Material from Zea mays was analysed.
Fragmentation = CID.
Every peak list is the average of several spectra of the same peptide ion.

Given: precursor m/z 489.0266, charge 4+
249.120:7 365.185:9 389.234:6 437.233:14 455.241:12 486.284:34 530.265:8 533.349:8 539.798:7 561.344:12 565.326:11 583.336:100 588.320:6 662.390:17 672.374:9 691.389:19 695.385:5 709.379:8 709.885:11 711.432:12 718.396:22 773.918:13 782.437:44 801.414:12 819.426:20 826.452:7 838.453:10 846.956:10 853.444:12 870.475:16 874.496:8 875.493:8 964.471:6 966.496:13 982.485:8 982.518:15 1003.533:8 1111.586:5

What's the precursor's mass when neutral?
By the relation M = (m/z − 1.00728) × 4, M is 1952.077 Da.

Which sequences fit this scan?
LFEPRPPLEYKPPLEK
Conf.: 99%

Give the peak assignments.
389.234 y3
437.233 int(PPLE)
486.284 y4
530.265 int(FEPR)
561.344 int(PRPPL)
565.326 y5-H2O
583.336 y5
711.432 y6
773.918 b13-H2O++
782.437 y13++
838.453 y14-NH3++
846.956 y14++
874.496 y7
875.493 y7 isotope
1003.533 y8